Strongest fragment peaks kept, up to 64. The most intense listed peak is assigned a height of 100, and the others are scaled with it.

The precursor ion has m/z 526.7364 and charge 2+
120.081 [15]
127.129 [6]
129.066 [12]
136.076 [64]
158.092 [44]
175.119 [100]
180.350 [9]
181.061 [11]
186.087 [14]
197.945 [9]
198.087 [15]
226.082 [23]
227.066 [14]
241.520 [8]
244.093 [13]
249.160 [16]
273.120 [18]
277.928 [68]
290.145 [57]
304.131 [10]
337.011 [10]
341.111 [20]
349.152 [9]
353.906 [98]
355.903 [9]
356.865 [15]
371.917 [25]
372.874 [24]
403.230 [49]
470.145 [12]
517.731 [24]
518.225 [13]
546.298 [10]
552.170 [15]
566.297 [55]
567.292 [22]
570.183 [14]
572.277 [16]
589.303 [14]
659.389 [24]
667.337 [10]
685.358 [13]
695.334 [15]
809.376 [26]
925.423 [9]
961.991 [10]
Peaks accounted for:
Imm-Y 136.076
y1-NH3 158.092
y1 175.119
b2-H2O 226.082
b2-NH3 227.066
b2 244.093
y2-NH3 273.120
y2 290.145
b3-NH3 341.111
y3 403.230
b4-NH3 470.145
p-H2O²⁺ 517.731
p-NH3²⁺ 518.225
y4 566.297
y5 695.334
y6 809.376
Suggested sequence: QDNEYIDR (confident)
Modifications: none | Chemical formula: C43H65N13O18 | Calculated monoisotopic mass: 1051.4571 Da | Precursor mass error: +1.1 ppm | Bond coverage: 6 of 7 | Organism: Salpingoeca rosetta

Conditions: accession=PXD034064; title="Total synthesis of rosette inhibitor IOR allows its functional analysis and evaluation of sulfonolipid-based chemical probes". Digestion protease: trypsin.